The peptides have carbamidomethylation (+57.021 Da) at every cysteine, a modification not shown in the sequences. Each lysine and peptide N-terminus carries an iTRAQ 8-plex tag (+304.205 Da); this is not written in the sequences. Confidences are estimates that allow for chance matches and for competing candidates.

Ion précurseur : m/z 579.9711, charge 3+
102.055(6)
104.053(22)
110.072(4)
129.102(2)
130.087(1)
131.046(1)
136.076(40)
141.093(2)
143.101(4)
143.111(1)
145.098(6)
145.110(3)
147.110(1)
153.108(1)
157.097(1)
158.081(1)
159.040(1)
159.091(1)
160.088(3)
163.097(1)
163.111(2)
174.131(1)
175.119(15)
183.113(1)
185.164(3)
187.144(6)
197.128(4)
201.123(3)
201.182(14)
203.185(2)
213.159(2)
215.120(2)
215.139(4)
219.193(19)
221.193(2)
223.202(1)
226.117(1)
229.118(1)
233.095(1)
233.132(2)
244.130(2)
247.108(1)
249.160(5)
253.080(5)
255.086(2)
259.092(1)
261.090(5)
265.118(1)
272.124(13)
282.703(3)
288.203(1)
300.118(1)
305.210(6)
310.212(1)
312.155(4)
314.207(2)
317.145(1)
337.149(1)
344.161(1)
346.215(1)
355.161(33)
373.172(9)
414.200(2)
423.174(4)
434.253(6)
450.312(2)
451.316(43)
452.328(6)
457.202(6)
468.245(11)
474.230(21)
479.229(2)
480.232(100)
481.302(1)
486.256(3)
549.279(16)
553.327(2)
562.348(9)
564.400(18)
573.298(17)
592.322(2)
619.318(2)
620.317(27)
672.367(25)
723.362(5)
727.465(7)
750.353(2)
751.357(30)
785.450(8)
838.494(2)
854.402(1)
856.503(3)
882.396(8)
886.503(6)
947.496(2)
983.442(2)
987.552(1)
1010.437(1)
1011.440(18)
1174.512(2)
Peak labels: 451.316 y1 +K; 564.400 y2 +L; 282.703 y2²⁺; 727.465 y3 +Y; 856.503 y4 +E; 987.552 y5 +M; 434.253 b1 +E; 549.279 b2 +D; 620.317 b3 +A; 751.357 b4 +M; 882.396 b5 +M; 1011.440 b6 +E; 1174.512 b7 +Y; 838.494 y4-H2O; 592.322 a3; 723.362 a4; 854.402 a5; 983.442 a6; 102.055 immonium E; 104.053 immonium M; 136.076 immonium Y; 305.210 intact tag
First choice: EDAMMEYLK (prob. 99%)
Calculated monoisotopic mass: 1736.8939 Da
Precursor mass error: -1.4 ppm
Intensity explained: 37%
Bond coverage: 8 of 8
Protein's organism: Penaeus vannamei
Measured neutral mass: 1736.891 Da

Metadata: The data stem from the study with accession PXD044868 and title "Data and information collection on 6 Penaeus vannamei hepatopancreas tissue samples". The sample is from Penaeus vannamei. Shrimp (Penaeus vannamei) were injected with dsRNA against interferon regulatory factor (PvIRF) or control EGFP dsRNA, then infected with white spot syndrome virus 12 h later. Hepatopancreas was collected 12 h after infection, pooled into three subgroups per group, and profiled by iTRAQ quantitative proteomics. The sample: material: hepatopancreas; treatment: white spot syndrome virus infection; time: 12 h post infection. Proteins were cut into peptides with trypsin. Data acquired on Q Exactive HF.